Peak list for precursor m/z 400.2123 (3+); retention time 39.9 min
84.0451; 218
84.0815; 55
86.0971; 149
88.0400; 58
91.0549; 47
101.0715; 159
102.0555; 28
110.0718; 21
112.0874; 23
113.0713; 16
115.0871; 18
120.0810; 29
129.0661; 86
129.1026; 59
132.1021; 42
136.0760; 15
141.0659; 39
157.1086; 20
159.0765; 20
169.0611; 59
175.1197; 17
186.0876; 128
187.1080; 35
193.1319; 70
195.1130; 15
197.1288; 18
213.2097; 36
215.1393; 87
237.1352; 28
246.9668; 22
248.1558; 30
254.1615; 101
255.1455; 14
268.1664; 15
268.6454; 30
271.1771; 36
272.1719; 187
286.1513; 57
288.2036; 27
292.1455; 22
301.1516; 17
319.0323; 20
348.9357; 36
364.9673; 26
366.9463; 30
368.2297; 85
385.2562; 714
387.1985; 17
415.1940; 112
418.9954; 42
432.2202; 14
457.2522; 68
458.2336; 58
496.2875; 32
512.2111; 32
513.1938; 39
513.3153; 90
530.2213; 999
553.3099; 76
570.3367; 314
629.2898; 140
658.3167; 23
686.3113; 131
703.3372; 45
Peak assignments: y1 +L = 132.1021; y2 +R = 288.2036; y3 +P = 385.2562; y3++ = 193.1319; y4 +Q = 513.3153; y5 +G = 570.3367; b2 +RE = 286.1513; b3 +E = 415.1940; b4 +D = 530.2213; b5 +V = 629.2898; b6 +G = 686.3113; y2-NH3 = 271.1771; y3-NH3 = 368.2297; y4-NH3 = 496.2875; y5-NH3 = 553.3099; b4-H2O = 512.2111; b4-NH3 = 513.1938; a3 = 387.1985; a6 = 658.3167; int(GQ) = 186.0876; int(PR) = 254.1615; Imm-E-H2O = 84.0451; Imm-L/I = 86.0971; Imm-D = 88.0400; Imm-Q = 101.0715; Imm-E = 102.0555; Imm-R-NH3 = 112.0874
Rank 1: REEDVGQPRL
Chance of being right: 99%
Chemical formula: C49H83N17O18 | Calculated monoisotopic mass: 1197.6102 Da | Measured neutral mass: 1197.615 Da | Order taken from the database: R1-E2

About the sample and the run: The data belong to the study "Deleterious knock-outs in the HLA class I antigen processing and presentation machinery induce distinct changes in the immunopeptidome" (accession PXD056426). The sample under study is from Homo sapiens. Recorded for this sample: strain: HAP1; material: cultured cells; extract: HLA class I immunopeptides (W6/32 immunoprecipitation). The peptides were not produced by a protease digestion step. Spectra from Q Exactive HF, fragmentation method HCD.